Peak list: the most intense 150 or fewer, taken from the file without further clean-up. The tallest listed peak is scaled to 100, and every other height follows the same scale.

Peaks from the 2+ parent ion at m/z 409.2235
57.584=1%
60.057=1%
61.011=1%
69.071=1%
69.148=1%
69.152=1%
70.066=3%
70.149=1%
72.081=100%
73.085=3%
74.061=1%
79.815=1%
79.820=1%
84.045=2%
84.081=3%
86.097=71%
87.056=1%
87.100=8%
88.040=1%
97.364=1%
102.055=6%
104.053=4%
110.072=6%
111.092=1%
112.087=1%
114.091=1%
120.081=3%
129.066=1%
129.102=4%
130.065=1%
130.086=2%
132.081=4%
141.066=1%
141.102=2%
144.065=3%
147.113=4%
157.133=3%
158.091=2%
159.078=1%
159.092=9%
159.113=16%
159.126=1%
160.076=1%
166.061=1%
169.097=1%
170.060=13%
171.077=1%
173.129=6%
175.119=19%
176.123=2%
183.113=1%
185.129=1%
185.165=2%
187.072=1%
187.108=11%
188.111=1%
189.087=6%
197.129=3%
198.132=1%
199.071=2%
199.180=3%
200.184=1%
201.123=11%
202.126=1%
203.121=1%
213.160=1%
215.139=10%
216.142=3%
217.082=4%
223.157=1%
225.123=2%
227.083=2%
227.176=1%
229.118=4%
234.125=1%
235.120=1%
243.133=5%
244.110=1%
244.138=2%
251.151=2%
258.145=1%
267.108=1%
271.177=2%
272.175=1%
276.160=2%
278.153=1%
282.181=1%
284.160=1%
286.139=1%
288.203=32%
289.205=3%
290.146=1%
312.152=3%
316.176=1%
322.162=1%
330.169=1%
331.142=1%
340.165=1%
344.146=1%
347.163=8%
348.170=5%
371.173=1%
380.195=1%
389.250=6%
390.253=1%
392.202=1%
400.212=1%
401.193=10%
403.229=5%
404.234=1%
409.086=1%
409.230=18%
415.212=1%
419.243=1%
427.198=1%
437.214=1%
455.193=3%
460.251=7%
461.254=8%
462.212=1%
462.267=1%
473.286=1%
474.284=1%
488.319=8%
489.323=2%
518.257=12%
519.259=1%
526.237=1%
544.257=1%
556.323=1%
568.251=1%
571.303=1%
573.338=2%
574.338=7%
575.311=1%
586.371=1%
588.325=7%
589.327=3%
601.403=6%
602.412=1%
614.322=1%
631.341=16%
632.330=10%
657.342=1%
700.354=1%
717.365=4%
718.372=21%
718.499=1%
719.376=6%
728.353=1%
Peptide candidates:
1) VSIDDIR | leaning, 80%
2) VSIDDLR | doubtful, 20%
Measured neutral mass: 816.432 Da
Fragment assignments (first sequence): 72.081 -> immonium V, 86.097 -> immonium L/I, 288.203 -> y2, 718.372 -> y6, 175.119 -> y1, 631.341 -> y5, 159.113 -> a2, 518.257 -> y4, 187.108 -> b2, 201.123 -> internal SI, 87.100 -> immonium L/I 13C, 173.129 -> internal SI-CO, 719.376 -> y6 13C, 403.229 -> y3, 229.118 -> internal ID, 289.205 -> y2 13C, 73.085 -> immonium V 13C, 158.091 -> y1-NH3, 176.123 -> y1 13C, 271.177 -> y2-NH3, 519.259 -> y4 13C, 344.146 -> internal IDD, 88.040 -> immonium D, 316.176 -> y5 2+, 112.087 -> immonium R-NH3, 404.234 -> y3 13C, 202.126 -> internal SI 13C, 183.113 -> internal SI-H2O, 188.111 -> b2 13C, 169.097 -> b2-H2O, 282.181 -> b3-H2O
Apparently also in the isolation window: LHADMLEHMK (3+), giving 147.113 -> y1, 251.151 -> b2, 278.153 -> y2, 415.212 -> y3, 437.214 -> b4, 544.257 -> y4, 568.251 -> b5, 657.342 -> y5

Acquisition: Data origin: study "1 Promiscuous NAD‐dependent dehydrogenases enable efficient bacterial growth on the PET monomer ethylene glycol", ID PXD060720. Species sampled: Paracoccus denitrificans SD1. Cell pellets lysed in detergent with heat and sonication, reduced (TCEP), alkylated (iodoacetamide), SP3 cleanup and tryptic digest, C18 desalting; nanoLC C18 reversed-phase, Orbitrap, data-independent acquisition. The sample: material: cells. The peptides come from proteins digested with trypsin. Mass spectrometer Orbitrap Exploris 480, fragmentation HCD.